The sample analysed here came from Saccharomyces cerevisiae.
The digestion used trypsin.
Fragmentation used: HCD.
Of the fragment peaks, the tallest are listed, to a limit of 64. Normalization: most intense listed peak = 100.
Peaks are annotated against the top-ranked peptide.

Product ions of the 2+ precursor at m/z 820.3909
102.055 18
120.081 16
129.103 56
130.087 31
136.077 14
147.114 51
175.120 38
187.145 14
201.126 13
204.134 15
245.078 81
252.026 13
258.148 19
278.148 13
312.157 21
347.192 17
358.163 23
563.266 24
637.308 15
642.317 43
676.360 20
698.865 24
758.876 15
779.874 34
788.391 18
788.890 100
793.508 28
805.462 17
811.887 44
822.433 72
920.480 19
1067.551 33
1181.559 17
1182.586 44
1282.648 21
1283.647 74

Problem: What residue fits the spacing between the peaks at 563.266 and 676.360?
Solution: That is a gap of 113.094, so it matches leucine or isoleucine (L/I) (residue mass 113.084).

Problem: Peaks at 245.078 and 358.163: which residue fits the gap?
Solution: Measured gap 113.085 versus residue mass 113.084: a match to leucine or isoleucine (L/I).

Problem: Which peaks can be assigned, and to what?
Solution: a1 = 102.055 | immonium F = 120.081 | y1-H2O = 129.103 | y1-NH3 = 130.087 | y1 = 147.114 | b2 = 245.078 | y2-H2O = 258.148 | y3 = 347.192 | b3 = 358.163 | y5 = 563.266 | y6 = 676.360 | precursor-NH3++ = 811.887 | y10 = 1181.559

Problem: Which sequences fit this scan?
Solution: EDITDFDKLSEAEK
Reliability: very strong

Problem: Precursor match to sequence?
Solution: Compared with the calculated m/z (820.3885), the error amounts to +2.9 ppm.

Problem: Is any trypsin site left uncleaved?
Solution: 1 altogether: after K8.

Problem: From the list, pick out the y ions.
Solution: y1, y3, y5, y6 and y10.

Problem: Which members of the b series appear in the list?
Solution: b2 and b3.